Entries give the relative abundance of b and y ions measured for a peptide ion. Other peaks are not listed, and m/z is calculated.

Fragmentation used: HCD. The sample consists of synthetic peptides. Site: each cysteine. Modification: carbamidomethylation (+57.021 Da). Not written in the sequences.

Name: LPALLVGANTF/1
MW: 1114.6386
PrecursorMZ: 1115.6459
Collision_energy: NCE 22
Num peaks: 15
211.144 7 b2
282.181 54 b3
395.265 141 b4
508.349 281 b5
509.235 20 y5
607.418 999 b6
608.304 260 y6
664.439 221 b7
721.388 174 y7
735.476 551 b8
834.472 80 y8
849.519 432 b9
905.509 50 y9
950.567 449 b10
1002.562 56 y10

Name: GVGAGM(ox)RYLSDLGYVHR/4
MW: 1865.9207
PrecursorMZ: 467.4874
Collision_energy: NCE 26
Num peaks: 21
157.097 334 b2
175.119 113 y1
206.127 27 y3^2+
214.119 70 b3
287.658 109 y4^2+
312.178 185 y2
316.169 172 y5^2+
372.711 266 y6^2+
411.246 295 y3
430.225 64 y7^2+
473.741 66 y8^2+
528.265 147 y13^3+
551.944 72 y14^3+
564.944 90 b16^3+
570.951 849 y15^3+
574.310 276 y4
631.331 999 y5
744.415 150 y6
791.893 178 y13^2+
859.442 84 y7
946.474 160 y8

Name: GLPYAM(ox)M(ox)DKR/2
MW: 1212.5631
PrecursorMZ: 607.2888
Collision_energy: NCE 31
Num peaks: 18
171.113 38 b2
175.119 43 y1
268.166 22 b3
303.214 235 y2
392.178 20 y6^2+
418.241 8 y3
431.229 2 b4
473.710 53 y7^2+
502.266 11 b5
522.236 999 y8^2+
565.276 17 y4
578.778 8 y9^2+
649.301 10 b6
712.312 44 y5
783.349 108 y6
911.364 8 b8
946.412 75 y7
1043.465 126 y8

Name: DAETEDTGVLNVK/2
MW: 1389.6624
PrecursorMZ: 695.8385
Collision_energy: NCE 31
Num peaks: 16
147.113 336 y1
187.071 999 b2
246.181 198 y2
316.114 541 b3
360.224 448 y3
417.162 192 b4
473.308 551 y4
538.285 29 y10^2+
546.204 30 b5
572.377 94 y5
629.398 409 y6
730.446 440 y7
845.473 681 y8
974.515 526 y9
1075.563 758 y10
1204.606 90 y11

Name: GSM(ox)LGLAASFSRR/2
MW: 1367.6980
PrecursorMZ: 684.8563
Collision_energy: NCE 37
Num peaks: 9
145.061 91 b2
175.119 999 y1
292.096 168 b3
397.717 102 y7^2+
482.770 151 y9^2+
539.312 100 y10^2+
723.390 182 y6
794.427 354 y7
964.532 198 y9

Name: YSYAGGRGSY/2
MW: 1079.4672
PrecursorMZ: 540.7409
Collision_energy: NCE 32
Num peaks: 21
182.081 65 y1
251.103 467 b2
269.113 13 y2
298.643 3 y6^2+
326.135 5 y3
334.162 18 y7^2+
406.688 4 b8^2+
414.166 59 b3
415.693 51 y8^2+
450.204 5 b9^2+
459.209 2 y9^2+
482.236 12 y4
485.203 14 b4
539.257 99 y5
596.279 984 y6
667.316 999 y7
755.347 10 b7
812.369 15 b8
830.379 679 y8
899.401 59 b9
917.411 437 y9

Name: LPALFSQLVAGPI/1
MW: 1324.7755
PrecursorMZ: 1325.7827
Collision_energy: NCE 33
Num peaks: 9
211.144 393 b2
229.155 96 y2
282.181 999 b3
286.176 126 y3
395.265 280 b4
542.334 209 b5
757.424 604 b7
870.508 240 b8
1212.699 263 y12

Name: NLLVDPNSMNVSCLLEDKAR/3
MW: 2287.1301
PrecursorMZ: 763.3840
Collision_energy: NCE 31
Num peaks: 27
175.119 74 y1
228.134 512 b2
246.156 46 y2
341.218 574 b3
374.251 155 y3
440.287 40 b4
489.278 83 y4
546.279 28 y9^2+
555.314 7 b5
595.814 8 y10^2+
618.321 102 y5
652.835 18 y11^2+
718.355 28 y12^2+
731.405 117 y6
761.871 72 y13^2+
818.893 60 y14^2+
844.489 59 y7
867.419 999 y15^2+
924.933 314 y16^2+
974.467 166 y17^2+
1004.519 80 y8
1031.009 132 y18^2+
1091.551 360 y9
1190.620 111 y10
1304.663 153 y11
1435.703 48 y12
1522.735 35 y13

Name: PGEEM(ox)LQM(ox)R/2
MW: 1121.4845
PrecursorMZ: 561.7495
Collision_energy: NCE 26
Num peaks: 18
155.081 399 b2
175.119 282 y1
284.124 579 b3
322.154 303 y2
413.167 722 b4
420.191 34 y6^2+
450.213 558 y3
484.712 79 y7^2+
513.223 172 y8^2+
560.202 258 b5
563.297 490 y4
673.286 241 b6
710.332 682 y5
801.345 189 b7
839.375 641 y6
948.380 110 b8
968.418 397 y7
1025.439 999 y8

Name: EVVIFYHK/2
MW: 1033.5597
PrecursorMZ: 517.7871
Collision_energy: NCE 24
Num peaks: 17
147.113 97 y1
229.118 636 b2
284.172 147 y2
297.655 6 y4^2+
328.187 244 b3
354.197 151 y5^2+
403.732 472 y6^2+
441.271 49 b4
447.235 244 y3
453.266 96 y7^2+
588.339 13 b5
594.303 999 y4
707.388 825 y5
751.403 9 b6
806.456 921 y6
888.461 34 b7
905.524 14 y7